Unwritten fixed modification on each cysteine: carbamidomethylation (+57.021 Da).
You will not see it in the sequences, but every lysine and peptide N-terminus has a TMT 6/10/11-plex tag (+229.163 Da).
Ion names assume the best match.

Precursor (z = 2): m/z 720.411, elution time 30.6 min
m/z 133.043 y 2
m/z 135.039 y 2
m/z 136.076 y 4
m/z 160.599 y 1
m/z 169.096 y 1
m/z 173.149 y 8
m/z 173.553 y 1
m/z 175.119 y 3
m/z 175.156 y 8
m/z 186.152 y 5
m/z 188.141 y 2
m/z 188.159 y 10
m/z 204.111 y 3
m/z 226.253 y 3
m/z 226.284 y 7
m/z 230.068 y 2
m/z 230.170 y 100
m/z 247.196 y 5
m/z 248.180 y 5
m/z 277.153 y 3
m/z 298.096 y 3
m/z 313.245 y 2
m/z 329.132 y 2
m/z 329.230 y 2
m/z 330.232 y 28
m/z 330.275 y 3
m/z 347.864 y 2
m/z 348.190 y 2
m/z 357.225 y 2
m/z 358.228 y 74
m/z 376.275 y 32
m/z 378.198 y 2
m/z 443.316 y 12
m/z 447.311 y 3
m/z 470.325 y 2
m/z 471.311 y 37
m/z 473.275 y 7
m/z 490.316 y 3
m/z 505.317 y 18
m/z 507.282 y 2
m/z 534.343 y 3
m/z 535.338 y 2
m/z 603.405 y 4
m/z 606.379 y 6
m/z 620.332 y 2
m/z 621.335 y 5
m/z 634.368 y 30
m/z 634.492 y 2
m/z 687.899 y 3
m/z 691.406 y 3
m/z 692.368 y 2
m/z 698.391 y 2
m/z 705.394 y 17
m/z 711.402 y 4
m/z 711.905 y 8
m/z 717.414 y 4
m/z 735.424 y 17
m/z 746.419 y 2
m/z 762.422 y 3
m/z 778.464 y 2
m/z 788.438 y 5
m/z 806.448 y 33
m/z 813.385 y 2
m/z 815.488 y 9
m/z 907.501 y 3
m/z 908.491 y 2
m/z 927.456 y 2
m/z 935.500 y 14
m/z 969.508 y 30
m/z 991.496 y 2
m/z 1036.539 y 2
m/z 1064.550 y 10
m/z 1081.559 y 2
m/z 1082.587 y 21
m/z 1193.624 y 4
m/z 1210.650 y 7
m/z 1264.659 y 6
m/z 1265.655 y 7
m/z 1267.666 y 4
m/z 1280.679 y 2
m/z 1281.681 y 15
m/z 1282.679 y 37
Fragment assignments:
  376.275 y1 +K
  505.317 y2 +E
  705.394 y4 +AE
  969.508 y6 +YT
  1082.587 y7 +I
  358.228 b1 +Q
  471.311 b2 +I
  634.368 b3 +Y
  735.424 b4 +T
  806.448 b5 +A
  935.500 b6 +E
  1064.550 b7 +E
  717.414 b4-H2O
  788.438 b5-H2O
  330.232 a1
  443.316 a2
  606.379 a3
  778.464 a5
  907.501 a6
  711.402 precursor-H2O++
  711.905 precursor-NH3++
  277.153 int(IY)
  378.198 int(IYT)
  136.076 Imm-Y
  230.170 intact tag
Sequence: QIYTAEEK (prob. 0.99)
Modifications: only the fixed ones
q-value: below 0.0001
Organism: Homo sapiens
Order not shown by the fragments: none

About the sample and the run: Sample organism: Homo sapiens. Experimental condition: strain: SaOS-2; material: osteosarcoma cells; tmt mix: MST4 overexpression and empty vector control, three replicates each. enzyme=trypsin. MS instrument: Orbitrap Fusion | fragmentation: HCD.